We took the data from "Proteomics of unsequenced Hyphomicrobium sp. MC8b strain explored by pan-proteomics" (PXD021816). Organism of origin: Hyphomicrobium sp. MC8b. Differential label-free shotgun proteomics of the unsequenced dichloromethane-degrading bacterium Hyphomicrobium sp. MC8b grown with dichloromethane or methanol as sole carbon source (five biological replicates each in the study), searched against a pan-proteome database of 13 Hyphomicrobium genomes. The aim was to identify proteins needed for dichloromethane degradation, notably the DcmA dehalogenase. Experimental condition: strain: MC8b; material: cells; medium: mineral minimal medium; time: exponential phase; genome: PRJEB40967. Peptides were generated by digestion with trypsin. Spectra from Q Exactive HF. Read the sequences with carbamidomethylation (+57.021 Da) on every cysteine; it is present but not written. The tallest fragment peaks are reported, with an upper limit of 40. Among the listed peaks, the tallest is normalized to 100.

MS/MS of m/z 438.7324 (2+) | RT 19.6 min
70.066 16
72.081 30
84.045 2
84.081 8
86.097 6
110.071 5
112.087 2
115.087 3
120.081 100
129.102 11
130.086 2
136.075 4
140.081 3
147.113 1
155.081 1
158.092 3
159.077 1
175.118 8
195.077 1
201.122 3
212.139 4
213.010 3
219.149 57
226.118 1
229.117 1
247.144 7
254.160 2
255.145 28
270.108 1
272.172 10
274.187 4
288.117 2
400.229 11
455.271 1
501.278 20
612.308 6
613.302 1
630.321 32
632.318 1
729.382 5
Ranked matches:
1) FVETGAPR	99%
Modifications: none; Calculated monoisotopic mass: 875.4501 Da; Precursor mass error: +0.1 ppm; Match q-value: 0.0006; Precursor neutral mass: 875.450 Da; Residues the ladder does not order: G5-A6
Identified fragments: 175.118 (y1); 272.172 (y2); 400.229 (y4); 501.278 (y5); 630.321 (y6); 729.382 (y7); 247.144 (b2); 158.092 (y1-NH3); 254.160 (y2-H2O); 255.145 (y2-NH3); 612.308 (y6-H2O); 613.302 (y6-NH3); 219.149 (a2); 159.077 (internal TG); 201.122 (internal VE-CO); 226.118 (internal GAP); 229.117 (internal VE); 270.108 (internal ETG-H2O); 288.117 (internal ETG); 70.066 (immonium P); 72.081 (immonium V); 84.045 (immonium E-H2O); 112.087 (immonium R-NH3); 120.081 (immonium F)